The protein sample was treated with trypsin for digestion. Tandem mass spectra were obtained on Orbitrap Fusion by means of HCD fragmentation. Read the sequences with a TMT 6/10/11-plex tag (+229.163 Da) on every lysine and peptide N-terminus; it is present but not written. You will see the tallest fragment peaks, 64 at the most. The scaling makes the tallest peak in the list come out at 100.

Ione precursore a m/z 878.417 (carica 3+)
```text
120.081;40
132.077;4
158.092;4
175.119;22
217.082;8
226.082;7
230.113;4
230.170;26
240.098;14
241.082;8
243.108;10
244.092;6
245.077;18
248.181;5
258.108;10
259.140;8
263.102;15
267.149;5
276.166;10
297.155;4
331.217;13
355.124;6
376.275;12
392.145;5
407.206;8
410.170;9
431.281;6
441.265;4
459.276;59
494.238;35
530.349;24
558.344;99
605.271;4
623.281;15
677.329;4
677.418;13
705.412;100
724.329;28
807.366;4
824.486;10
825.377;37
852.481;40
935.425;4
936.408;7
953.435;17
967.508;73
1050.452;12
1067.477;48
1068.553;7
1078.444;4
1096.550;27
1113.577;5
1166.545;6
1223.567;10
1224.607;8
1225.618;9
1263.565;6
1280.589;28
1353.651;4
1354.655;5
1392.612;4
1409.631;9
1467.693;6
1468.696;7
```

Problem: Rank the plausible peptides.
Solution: TQVFFDEQEGGVNQTTESMTR - 0.99

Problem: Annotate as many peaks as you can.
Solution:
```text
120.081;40 [F immonium]
132.077;4 [?]
158.092;4 [y1-NH3]
175.119;22 [y1]
217.082;8 [internal ES]
226.082;7 [internal EGG-H2O]
230.113;4 [internal QT]
230.170;26 [cleaved tag]
240.098;14 [internal EQ-H2O]
241.082;8 [?]
243.108;10 [internal NQ]
244.092;6 [internal EGG]
245.077;18 [internal DE]
248.181;5 [?]
258.108;10 [internal EQ]
259.140;8 [y2-NH3]
263.102;15 [internal FD]
267.149;5 [?]
276.166;10 [y2]
297.155;4 [?]
331.217;13 [b1]
355.124;6 [?]
376.275;12 [?]
392.145;5 [internal FDE]
407.206;8 [y3]
410.170;9 [internal FFD]
431.281;6 [a2]
441.265;4 [b2-H2O]
459.276;59 [b2]
494.238;35 [y4]
530.349;24 [a3]
558.344;99 [b3]
605.271;4 [y5-H2O]
623.281;15 [y5]
677.329;4 [?]
677.418;13 [a4]
705.412;100 [b4]
724.329;28 [y6]
807.366;4 [y7-H2O]
824.486;10 [a5]
825.377;37 [y7]
852.481;40 [b5]
935.425;4 [y8-H2O]
936.408;7 [y8-NH3]
953.435;17 [y8]
967.508;73 [b6]
1050.452;12 [y9-NH3]
1067.477;48 [y9]
1068.553;7 [a7]
1078.444;4 [?]
1096.550;27 [b7]
1113.577;5 [?]
1166.545;6 [y10]
1223.567;10 [y11]
1224.607;8 [b8]
1225.618;9 [b8 iso1]
1263.565;6 [y12-NH3]
1280.589;28 [y12]
1353.651;4 [b9]
1354.655;5 [b9 iso1]
1392.612;4 [y13-NH3]
1409.631;9 [y13]
1467.693;6 [b11]
1468.696;7 [b11 iso1]
```

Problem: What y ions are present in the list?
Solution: y1, y2, y3, y4, y5, y6, y7, y8, y9, y10, y11, y12 and y13.

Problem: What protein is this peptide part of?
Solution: V-type proton ATPase subunit a (Vha100-1, Q6NLA3), residues 135 to 155.